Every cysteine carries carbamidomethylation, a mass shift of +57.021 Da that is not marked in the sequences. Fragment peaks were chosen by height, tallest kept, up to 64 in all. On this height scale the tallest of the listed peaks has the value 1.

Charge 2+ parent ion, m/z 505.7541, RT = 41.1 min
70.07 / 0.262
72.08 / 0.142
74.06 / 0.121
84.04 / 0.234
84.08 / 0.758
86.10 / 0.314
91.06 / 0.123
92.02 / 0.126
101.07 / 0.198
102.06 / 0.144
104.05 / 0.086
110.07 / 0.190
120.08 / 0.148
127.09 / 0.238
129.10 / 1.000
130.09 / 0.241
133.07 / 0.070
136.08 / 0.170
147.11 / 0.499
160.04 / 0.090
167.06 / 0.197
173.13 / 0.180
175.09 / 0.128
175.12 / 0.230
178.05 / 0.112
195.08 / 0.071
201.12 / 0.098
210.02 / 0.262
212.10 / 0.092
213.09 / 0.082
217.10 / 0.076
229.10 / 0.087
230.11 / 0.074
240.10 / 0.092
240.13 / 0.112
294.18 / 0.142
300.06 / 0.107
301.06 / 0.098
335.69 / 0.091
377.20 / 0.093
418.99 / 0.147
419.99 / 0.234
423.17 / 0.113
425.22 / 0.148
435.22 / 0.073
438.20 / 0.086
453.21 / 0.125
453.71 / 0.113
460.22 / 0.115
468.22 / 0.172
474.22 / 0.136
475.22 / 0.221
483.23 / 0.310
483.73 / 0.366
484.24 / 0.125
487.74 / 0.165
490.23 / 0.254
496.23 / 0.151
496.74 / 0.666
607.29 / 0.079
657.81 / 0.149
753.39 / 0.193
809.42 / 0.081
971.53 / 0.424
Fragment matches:
mz,ion
129.10,y1-H2O
84.08,imm. K-NH3
496.74,precursor-H2O++
147.11,y1
130.09,y1-NH3
84.04,imm. E-H2O
101.07,a1
753.39,y6
120.08,imm. F
425.22,y3
102.06,imm. E
294.18,y2
460.22,internal AEKM
377.20,y6++
240.10,b2-H2O
104.05,imm. M
230.11,a2
Candidate: QEAEKMFK (prob. 0.98)
Mass error: +3.3 ppm
Share of listed intensity explained: 40%
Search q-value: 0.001
Measured neutral mass: 1009.494 Da
Residues the ladder does not order: Q1-E2, A3-K5

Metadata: The study's record names Homo sapiens and Mus musculus. Protease for the digest: trypsin. Instrument of acquisition: Q Exactive.